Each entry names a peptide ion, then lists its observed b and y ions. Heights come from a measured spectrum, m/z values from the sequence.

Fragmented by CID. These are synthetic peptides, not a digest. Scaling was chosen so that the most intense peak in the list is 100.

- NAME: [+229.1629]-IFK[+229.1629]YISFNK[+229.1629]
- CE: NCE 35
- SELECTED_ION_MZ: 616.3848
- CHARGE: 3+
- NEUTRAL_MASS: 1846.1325
n mz I assignment
1 343.254 13.0 b_1
2 376.276 9.0 y_1
3 424.294 23.0 b_3(2+)
4 490.323 19.0 b_2
5 505.826 47.0 b_4(2+)
6 562.368 100.0 b_5(2+)
7 605.884 27.0 b_6(2+)
8 637.387 17.0 y_3
9 679.418 17.0 y_7(2+)
10 724.419 63.0 y_4
11 736.439 18.0 b_8(2+)
12 752.950 56.0 y_8(2+)
13 837.503 26.0 y_5
14 847.581 90.0 b_3
15 1000.567 7.0 y_6
16 1010.644 2.0 b_4
17 1123.728 3.0 b_5
//

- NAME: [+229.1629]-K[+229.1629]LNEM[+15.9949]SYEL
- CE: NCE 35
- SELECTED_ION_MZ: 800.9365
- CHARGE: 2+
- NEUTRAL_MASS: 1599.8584
n mz I assignment
1 472.302 9.1 b_4(2+)
2 545.820 4.5 b_5(2+)
3 587.428 4.5 b_1
4 589.336 13.6 b_6(2+)
5 670.868 31.8 b_7(2+)
6 735.389 100.0 b_8(2+)
7 943.598 4.5 b_4
//

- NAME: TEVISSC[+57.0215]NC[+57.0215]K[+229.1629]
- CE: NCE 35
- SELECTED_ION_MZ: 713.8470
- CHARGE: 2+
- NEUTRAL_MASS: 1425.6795
n mz I assignment
1 231.098 17.0 b_2
2 330.166 36.0 b_3
3 376.276 16.0 y_1
4 443.250 18.0 b_4
5 449.210 5.0 y_5(2+)
6 492.726 10.0 y_6(2+)
7 530.282 8.0 b_5
8 536.306 15.0 y_2
9 549.268 42.0 y_7(2+)
10 598.802 49.0 y_8(2+)
11 617.314 5.0 b_6
12 650.349 29.0 y_3
13 663.323 2.0 y_9(2+)
14 777.345 4.0 b_7
15 810.380 26.0 y_4
16 891.388 3.0 b_8
17 897.412 47.0 y_5
18 984.444 100.0 y_6
19 1051.418 5.0 b_9
20 1097.528 15.0 y_7
21 1196.596 2.0 y_8
//

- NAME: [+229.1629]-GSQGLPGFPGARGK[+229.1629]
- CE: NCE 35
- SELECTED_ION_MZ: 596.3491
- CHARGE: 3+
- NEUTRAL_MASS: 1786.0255
n mz I assignment
1 287.192 5.0 b_1
2 374.224 5.0 b_2
3 376.276 15.0 y_1
4 407.758 30.0 y_6(2+)
5 433.297 25.0 y_2
6 481.293 10.0 y_7(2+)
7 502.282 20.0 b_3
8 509.803 5.0 y_8(2+)
9 558.330 100.0 y_9(2+)
10 559.304 35.0 b_4
11 589.398 10.0 y_3
12 614.872 10.0 y_10(2+)
13 643.383 30.0 y_11(2+)
14 672.388 85.0 b_5
15 677.875 10.0 b_12(2+)
16 706.386 5.0 b_13(2+)
17 707.412 15.0 y_12(2+)
18 750.928 25.0 y_13(2+)
19 814.510 60.0 y_6
20 826.462 20.0 b_7
21 973.530 30.0 b_8
22 1115.652 20.0 y_9
//

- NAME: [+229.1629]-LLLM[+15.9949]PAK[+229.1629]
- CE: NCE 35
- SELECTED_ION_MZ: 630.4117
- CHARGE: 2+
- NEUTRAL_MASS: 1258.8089
n mz I assignment
1 343.254 28.0 b_1
2 376.276 22.0 y_1
3 447.313 5.0 y_2
4 456.338 44.0 b_2
5 459.288 2.0 y_6(2+)
6 544.366 100.0 y_3
7 569.422 63.0 b_3
8 691.401 22.0 y_4
9 716.458 52.0 b_4
10 804.485 19.0 y_5
11 884.548 6.0 b_6
12 917.569 19.0 y_6
//

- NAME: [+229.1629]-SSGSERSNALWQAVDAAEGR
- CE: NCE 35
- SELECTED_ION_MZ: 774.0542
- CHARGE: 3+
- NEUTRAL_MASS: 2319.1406
n mz I assignment
1 232.140 8.0 y_2
2 317.202 3.0 b_1
3 359.180 2.0 y_7(2+)
4 417.219 6.0 b_6(2+)
5 432.220 2.0 y_4
6 458.728 3.0 y_9(2+)
7 460.735 1.0 b_7(2+)
8 461.256 2.0 b_3
9 503.257 76.0 y_5
10 517.757 1.0 b_8(2+)
11 548.288 5.0 b_4
12 553.275 5.0 b_9(2+)
13 609.817 17.0 b_10(2+)
14 618.284 18.0 y_6
15 643.828 5.0 y_12(2+)
16 677.330 14.0 b_5
17 700.849 6.0 y_13(2+)
18 702.857 24.0 b_11(2+)
19 717.353 20.0 y_7
20 744.365 9.0 y_14(2+)
21 766.886 6.0 b_12(2+)
22 788.390 17.0 y_8
23 802.405 39.0 b_13(2+)
24 822.416 8.0 y_15(2+)
25 833.431 5.0 b_6
26 851.939 24.0 b_14(2+)
27 886.937 2.0 y_16(2+)
28 909.453 100.0 b_15(2+)
29 916.448 12.0 y_9
30 920.464 3.0 b_7
31 930.453 4.0 y_17(2+)
32 944.971 12.0 b_16(2+)
33 958.964 7.0 y_18(2+)
34 980.490 32.0 b_17(2+)
35 1002.480 13.0 y_19(2+)
36 1034.506 1.0 b_8
37 1045.011 61.0 b_18(2+)
38 1073.522 20.0 b_19(2+)
39 1102.528 13.0 y_10
40 1105.544 4.0 b_9
41 1215.612 4.0 y_11
42 1218.628 7.0 b_10
43 1286.649 4.0 y_12
44 1400.692 2.0 y_13
45 1404.707 2.0 b_11
46 1487.724 3.0 y_14
47 1532.766 1.0 b_12
//

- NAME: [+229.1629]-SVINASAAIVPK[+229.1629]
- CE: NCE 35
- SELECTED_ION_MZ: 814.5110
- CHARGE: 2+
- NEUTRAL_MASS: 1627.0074
n mz I assignment
1 317.202 4.0 b_1
2 376.276 13.0 y_1
3 416.271 10.0 b_2
4 473.328 100.0 y_2
5 529.355 12.0 b_3
6 572.397 20.0 y_3
7 643.398 14.0 b_4
8 685.481 8.0 y_4
9 714.435 14.0 b_5
10 756.518 11.0 y_5
11 801.467 8.0 b_6
12 827.555 5.0 y_6
13 872.504 14.0 b_7
14 914.587 9.0 y_7
15 943.541 32.0 b_8
16 985.624 6.0 y_8
17 1056.625 42.0 b_9
18 1099.667 9.0 y_9
19 1155.693 61.0 b_10
20 1212.751 5.0 y_10
21 1311.820 1.0 y_11
//

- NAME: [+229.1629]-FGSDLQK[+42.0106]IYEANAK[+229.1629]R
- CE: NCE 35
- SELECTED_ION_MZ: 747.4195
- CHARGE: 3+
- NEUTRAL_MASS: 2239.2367
n mz I assignment
1 359.232 2.0 y_4(2+)
2 377.239 8.0 b_1
3 394.751 26.0 y_5(2+)
4 434.260 3.0 b_2
5 459.272 3.0 y_6(2+)
6 521.292 4.0 b_3
7 524.287 34.0 b_7(2+)
8 532.377 5.0 y_2
9 540.804 15.0 y_7(2+)
10 580.829 4.0 b_8(2+)
11 597.346 10.0 y_8(2+)
12 603.414 2.0 y_3
13 636.319 67.0 b_4
14 682.398 9.0 y_9(2+)
15 717.457 8.0 y_4
16 726.882 9.0 b_10(2+)
17 749.403 1.0 b_5
18 762.401 2.0 b_11(2+)
19 788.494 15.0 y_5
20 802.970 100.0 y_11(2+)
21 819.422 1.0 b_12(2+)
22 854.941 2.0 b_13(2+)
23 860.483 8.0 y_12(2+)
24 877.462 22.0 b_6
25 903.999 10.0 y_13(2+)
26 917.537 12.0 y_6
27 932.510 44.0 y_14(2+)
28 1033.570 36.0 b_14(2+)
29 1047.567 25.0 b_7
30 1080.600 29.0 y_7
31 1160.651 11.0 b_8
32 1193.684 20.0 y_8
33 1323.715 4.0 b_9
34 1363.790 4.0 y_9
35 1452.757 7.0 b_10
36 1523.794 2.0 b_11
37 1708.874 2.0 b_13
//

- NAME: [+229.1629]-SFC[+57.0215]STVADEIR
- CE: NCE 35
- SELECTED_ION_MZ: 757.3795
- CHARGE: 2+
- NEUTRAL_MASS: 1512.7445
n mz I assignment
1 288.203 50.0 y_2
2 317.202 11.0 b_1
3 402.217 1.0 y_7(2+)
4 417.246 48.0 y_3
5 464.271 9.0 b_2
6 532.273 5.0 y_4
7 603.310 9.0 y_5
8 624.301 13.0 b_3
9 702.378 11.0 y_6
10 711.333 17.0 b_4
11 803.426 8.0 y_7
12 812.381 32.0 b_5
13 890.458 14.0 y_8
14 911.449 28.0 b_6
15 982.487 23.0 b_7
16 1050.488 17.0 y_9
17 1097.513 100.0 b_8
18 1197.557 19.0 y_10
19 1226.556 66.0 b_9
20 1339.640 13.0 b_10
//

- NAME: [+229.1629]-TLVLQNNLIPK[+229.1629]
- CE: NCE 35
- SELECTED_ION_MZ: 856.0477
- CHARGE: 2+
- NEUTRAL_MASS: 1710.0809
n mz I assignment
1 331.218 4.0 b_1
2 376.276 7.0 y_1
3 444.302 9.0 b_2
4 473.328 100.0 y_2
5 543.370 19.0 b_3
6 586.413 8.0 y_3
7 656.454 13.0 b_4
8 699.497 4.0 y_4
9 784.513 12.0 b_5
10 813.540 4.0 y_5
11 898.556 6.0 b_6
12 927.582 7.0 y_6
13 1012.599 11.0 b_7
14 1055.641 7.0 y_7
15 1125.683 30.0 b_8
16 1168.725 10.0 y_8
17 1238.767 78.0 b_9
18 1267.794 4.0 y_9
19 1380.878 2.0 y_10
//

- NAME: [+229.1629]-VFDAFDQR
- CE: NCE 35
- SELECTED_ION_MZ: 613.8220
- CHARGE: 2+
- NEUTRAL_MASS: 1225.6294
n mz I assignment
1 303.178 79.0 y_2
2 329.239 4.0 b_1
3 476.307 2.0 b_2
4 591.334 39.0 b_3
5 636.310 30.0 y_5
6 662.371 4.0 b_4
7 751.337 1.0 y_6
8 809.440 4.0 b_5
9 898.405 5.0 y_7
10 924.466 100.0 b_6
11 1052.525 2.0 b_7
//

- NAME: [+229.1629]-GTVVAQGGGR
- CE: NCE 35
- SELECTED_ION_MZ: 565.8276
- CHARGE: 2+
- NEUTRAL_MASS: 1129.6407
n mz I assignment
1 175.119 20.7 y_1
2 232.140 1.7 y_2
3 237.625 5.2 y_5(2+)
4 273.143 1.7 y_6(2+)
5 287.192 19.0 b_1
6 289.162 5.2 y_3
7 346.183 19.0 y_4
8 372.212 8.6 y_8(2+)
9 388.239 39.6 b_2
10 422.735 3.4 y_9(2+)
11 474.242 20.7 y_5
12 487.308 98.3 b_3
13 545.279 87.9 y_6
14 586.376 100.0 b_4
15 644.347 62.1 y_7
16 657.413 82.8 b_5
17 743.416 43.1 y_8
18 785.472 96.5 b_6
19 842.493 25.9 b_7
20 844.464 39.6 y_9
21 899.515 25.9 b_8
22 956.536 50.0 b_9
//

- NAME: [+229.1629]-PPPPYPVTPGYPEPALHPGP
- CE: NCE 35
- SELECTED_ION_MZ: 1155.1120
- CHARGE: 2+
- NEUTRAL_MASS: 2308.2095
n mz I assignment
1 424.276 1.0 b_2
2 591.325 11.0 y_6
3 618.381 2.0 b_4
4 781.445 1.0 b_5
5 817.420 10.0 y_8
6 846.425 1.0 y_16(2+)
7 878.497 24.0 b_6
8 943.478 8.0 y_18(2+)
9 992.004 13.0 y_19(2+)
10 1020.543 1.0 b_17(2+)
11 1069.070 100.0 b_18(2+)
12 1077.536 2.0 y_10
13 1078.613 1.0 b_8
14 1097.580 1.0 b_19(2+)
15 1134.558 13.0 y_11
16 1175.666 39.0 b_9
17 1431.727 8.0 y_14
18 1492.804 38.0 b_12
19 1691.843 3.0 y_16
20 1718.899 19.0 b_14
21 1788.896 4.0 y_17
22 1789.936 6.0 b_15
23 1885.948 6.0 y_18
24 1983.001 9.0 y_19
//